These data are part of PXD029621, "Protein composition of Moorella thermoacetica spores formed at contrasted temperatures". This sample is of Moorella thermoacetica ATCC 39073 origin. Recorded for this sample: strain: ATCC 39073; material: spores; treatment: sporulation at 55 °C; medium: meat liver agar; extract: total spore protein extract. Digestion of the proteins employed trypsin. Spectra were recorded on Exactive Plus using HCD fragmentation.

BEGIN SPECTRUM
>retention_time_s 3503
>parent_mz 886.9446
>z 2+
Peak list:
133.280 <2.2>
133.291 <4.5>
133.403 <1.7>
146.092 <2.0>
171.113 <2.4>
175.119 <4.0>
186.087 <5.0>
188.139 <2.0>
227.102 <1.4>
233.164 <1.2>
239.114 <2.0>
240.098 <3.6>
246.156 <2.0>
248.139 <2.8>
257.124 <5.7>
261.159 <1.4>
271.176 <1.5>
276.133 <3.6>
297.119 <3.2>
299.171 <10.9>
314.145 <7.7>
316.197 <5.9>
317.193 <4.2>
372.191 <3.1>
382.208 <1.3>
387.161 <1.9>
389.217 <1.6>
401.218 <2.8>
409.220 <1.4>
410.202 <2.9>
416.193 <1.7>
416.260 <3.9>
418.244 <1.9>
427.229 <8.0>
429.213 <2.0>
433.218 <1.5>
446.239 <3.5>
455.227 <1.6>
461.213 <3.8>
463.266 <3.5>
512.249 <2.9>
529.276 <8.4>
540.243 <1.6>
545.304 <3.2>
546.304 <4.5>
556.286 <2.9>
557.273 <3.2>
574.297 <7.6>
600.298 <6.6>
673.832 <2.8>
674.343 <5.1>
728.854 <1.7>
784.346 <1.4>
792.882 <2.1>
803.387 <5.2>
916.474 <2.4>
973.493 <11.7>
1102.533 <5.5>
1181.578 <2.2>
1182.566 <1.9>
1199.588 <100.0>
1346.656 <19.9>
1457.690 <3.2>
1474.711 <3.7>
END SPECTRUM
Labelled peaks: 171.113 b(2), 175.119 y(1), 186.087 int. GQ, 227.102 int. PE, 246.156 y(2), 248.139 int. QF-CO, 257.124 int. QQ, 271.176 a(3), 276.133 int. QF, 299.171 b(3), 314.145 int. GQQ, 317.193 y(3), 409.220 b(4)-H2O, 410.202 b(4)-NH3, 416.260 y(4), 427.229 b(4), 461.213 int. GQQF, 545.304 y(5), 546.304 a(5), 556.286 b(5)-H2O, 557.273 b(5)-NH3, 574.297 b(5), 600.298 y(11) 2+, 673.832 y(12) 2+, 674.343 y(6), 728.854 y(13)-H2O 2+, 792.882 y(14)-H2O 2+, 803.387 y(7), 916.474 y(8), 973.493 y(9), 1102.533 y(10), 1181.578 y(11)-H2O, 1182.566 y(11)-NH3, 1199.588 y(11), 1346.656 y(12), 1457.690 y(13)-NH3, 1474.711 y(13)
Matches:
1. LGQQFPEGLEEEVAAR: 99%
PTMs: none | Molecular formula: C77H121N21O27 | Monoisotopic mass: 1771.8741 Da | Precursor error: +0.3 ppm | Matched intensity: 79% | Bond coverage: 14 of 15 | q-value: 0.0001